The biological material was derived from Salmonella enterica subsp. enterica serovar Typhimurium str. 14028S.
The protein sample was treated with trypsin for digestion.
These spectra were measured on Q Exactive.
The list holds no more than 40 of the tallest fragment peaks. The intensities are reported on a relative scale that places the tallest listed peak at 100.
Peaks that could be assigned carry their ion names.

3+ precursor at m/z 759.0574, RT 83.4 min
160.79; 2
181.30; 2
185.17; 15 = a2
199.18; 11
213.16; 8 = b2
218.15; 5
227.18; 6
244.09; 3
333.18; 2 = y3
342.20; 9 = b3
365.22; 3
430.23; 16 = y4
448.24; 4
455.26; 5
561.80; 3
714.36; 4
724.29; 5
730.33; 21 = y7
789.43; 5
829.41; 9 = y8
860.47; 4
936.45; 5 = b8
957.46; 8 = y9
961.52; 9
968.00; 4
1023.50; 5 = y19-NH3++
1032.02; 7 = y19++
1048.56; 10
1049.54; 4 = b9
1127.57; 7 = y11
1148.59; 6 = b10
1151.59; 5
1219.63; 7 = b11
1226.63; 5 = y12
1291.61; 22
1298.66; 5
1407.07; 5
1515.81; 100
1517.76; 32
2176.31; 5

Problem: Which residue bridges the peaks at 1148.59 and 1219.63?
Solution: The gap amounts to 71.04; the matching residue is alanine (A) at residue mass 71.04.

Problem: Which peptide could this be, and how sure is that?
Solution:
- VIEVNEDHIVAVQVGNEPGEK - 99%
Apparently also in the isolation window: LIDQSTAEIVETAK [z=2] - y2 218.15, b2 227.18, y4 448.24, y7 789.43, y8 860.47, y9 961.52, y10 1048.56